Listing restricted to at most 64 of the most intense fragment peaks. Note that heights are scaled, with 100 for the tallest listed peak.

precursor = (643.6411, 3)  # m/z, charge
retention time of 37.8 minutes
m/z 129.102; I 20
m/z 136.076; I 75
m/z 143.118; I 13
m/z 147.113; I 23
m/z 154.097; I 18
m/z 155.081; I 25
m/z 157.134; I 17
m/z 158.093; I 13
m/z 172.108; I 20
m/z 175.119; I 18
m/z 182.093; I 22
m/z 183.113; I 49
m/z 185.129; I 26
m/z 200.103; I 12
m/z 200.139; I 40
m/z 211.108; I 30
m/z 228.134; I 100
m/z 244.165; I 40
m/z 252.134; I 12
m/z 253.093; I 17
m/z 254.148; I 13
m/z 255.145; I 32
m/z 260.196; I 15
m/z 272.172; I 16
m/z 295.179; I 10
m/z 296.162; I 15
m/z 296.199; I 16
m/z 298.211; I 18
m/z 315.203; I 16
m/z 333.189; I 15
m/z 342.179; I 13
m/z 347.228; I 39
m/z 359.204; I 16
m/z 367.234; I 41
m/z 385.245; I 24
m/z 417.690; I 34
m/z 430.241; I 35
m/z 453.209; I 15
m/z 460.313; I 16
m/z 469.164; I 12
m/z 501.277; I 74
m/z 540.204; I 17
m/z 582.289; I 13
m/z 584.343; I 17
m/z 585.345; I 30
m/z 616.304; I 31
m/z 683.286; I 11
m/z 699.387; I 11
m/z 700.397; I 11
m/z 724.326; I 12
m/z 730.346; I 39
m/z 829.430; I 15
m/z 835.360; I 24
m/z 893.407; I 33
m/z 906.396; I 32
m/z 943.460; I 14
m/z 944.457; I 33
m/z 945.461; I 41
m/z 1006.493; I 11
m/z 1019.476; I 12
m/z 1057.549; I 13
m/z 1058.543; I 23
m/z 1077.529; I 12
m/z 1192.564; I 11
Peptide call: QALASEHDALYNDAASPR
Match confidence: 99%
Alternative assignments: none in contention
Chemical formula: C81H125N25O30
Explained intensity: 46%
Ion assignments:
mz,ion
136.08,Y immonium
157.13,int. AL-28
158.09,y1-17
172.11,a2
175.12,y1
182.09,b2-18
185.13,int. AL
200.10,b2
253.09,int. HD
255.15,y2-17
272.17,y2
295.18,b3-18
296.16,b3-17
342.18,y3-17
359.20,y3
417.69,b8-18^2
430.24,y4
453.21,b9-18^2
469.16,int. SEHD
501.28,y5
582.29,b6-18
616.30,y6
730.35,y7
835.36,b8-17
893.41,y8
906.40,b9-17
1006.49,y9
1019.48,b10-17
1077.53,y10
1192.56,y11

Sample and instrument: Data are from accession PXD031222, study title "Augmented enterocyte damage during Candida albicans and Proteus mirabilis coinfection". Species listed for the study: Candida albicans and Proteus mirabilis HI4320. Sample conditions: strain: HI4320; medium: KBM cell culture medium; treatment: none (unconditioned medium); time: 5 h. Enzyme used for proteolysis: trypsin. The data come from Q Exactive HF.